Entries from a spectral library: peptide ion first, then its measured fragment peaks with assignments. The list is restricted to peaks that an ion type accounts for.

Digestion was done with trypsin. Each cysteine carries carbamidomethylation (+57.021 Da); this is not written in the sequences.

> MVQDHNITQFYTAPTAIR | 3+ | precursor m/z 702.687
[101.071] 8 immonium Q
[104.053] 5 immonium M
[120.081] 39 immonium F
[136.075] 43 immonium Y
[175.118] 13 y1
[203.121] 25 a2
[230.113] 11 TQ internal
[231.115] 12 b2
[279.173] 24 y5 2+
[460.286] 7 y4
[461.215] 7 b8-H2O 2+
[525.244] 10 b9-H2O 2+
[534.250] 8 b9 2+
[540.312] 9 y5-NH3
[557.339] 94 y5
[575.304] 5 y10-H2O 2+
[611.259] 5 b5
[628.376] 44 y6
[725.300] 17 b6
[729.423] 100 y7
[838.386] 25 b7
[874.473] 5 y8-H2O
[892.486] 46 y8
[921.423] 15 b8-H2O
[939.431] 10 b8
[1039.557] 27 y9
[1049.476] 7 b9-H2O
[1067.491] 25 b9
[1214.558] 13 b10
ID confidence: 99%

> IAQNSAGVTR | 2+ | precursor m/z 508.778
[101.071] 17 immonium Q
[157.134] 28 a2
[175.119] 15 y1
[185.128] 11 b2
[228.134] 10 AGV internal
[276.167] 14 y2
[329.181] 11 AGVT internal
[407.711] 24 y8-H2O 2+
[409.223] 6 b4-H2O
[432.256] 31 y4
[503.294] 20 y5
[590.323] 39 y6
[687.337] 11 y7-NH3
[704.365] 100 y7
[815.401] 17 y8-NH3
[832.427] 34 y8
[903.462] 34 y9
ID confidence: 99%

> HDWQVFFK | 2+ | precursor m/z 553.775
[110.071] 100 immonium H
[120.081] 94 immonium F
[129.102] 40 y1-H2O
[130.086] 32 y1-NH3
[147.113] 36 y1
[159.092] 7 immonium W
[253.092] 43 b2
[294.181] 35 y2
[414.211] 7 WQV internal
[421.160] 8 b3-H2O
[430.172] 12 DWQ internal
[441.250] 9 y3
[540.318] 8 y4
[567.229] 35 b4
[666.300] 41 b5
ID confidence: 99%

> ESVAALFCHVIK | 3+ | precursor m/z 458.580
[102.055] 17 a1
[115.087] 28 AA-CO internal
[120.081] 58 immonium F
[129.102] 39 y1-H2O
[130.086] 27 y1-NH3
[143.081] 18 AA internal
[143.117] 18 VA-CO internal
[147.113] 36 y1
[157.133] 49 AL-CO internal
[171.113] 17 VA internal
[185.128] 21 AL internal
[199.071] 26 b2-H2O
[237.134] 17 HV internal
[242.149] 9 VAA internal
[260.196] 20 y2
[298.139] 36 b3-H2O
[369.176] 23 b4-H2O
[397.164] 25 CHV internal
[402.214] 36 y6 2+
[445.165] 31 FCH internal
[494.274] 25 y8 2+
[496.323] 21 y4
[510.250] 18 CHVI internal
[529.791] 9 y9 2+
[544.233] 35 FCHV internal
[656.353] 78 y5
[803.421] 100 y6
[916.504] 26 y7
ID confidence: 99%

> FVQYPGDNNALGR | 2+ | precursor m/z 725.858
[101.071] 12 immonium Q
[120.081] 15 immonium F
[136.075] 5 immonium Y
[175.119] 3 y1
[219.149] 25 a2
[228.134] 4 VQ internal
[232.140] 4 y2
[247.144] 16 b2
[264.134] 9 QY-CO internal
[292.129] 4 QY internal
[375.202] 31 b3
[416.260] 2 y4
[457.227] 20 y9 2+
[538.266] 3 b4
[538.758] 4 y10 2+
[593.782] 3 y11-H2O 2+
[644.346] 14 y6
[759.374] 2 y7
[816.395] 8 y8
[896.422] 4 y9-NH3
[913.447] 100 y9
[1076.510] 25 y10
[1187.541] 7 y11-NH3
[1204.569] 9 y11
ID confidence: 99%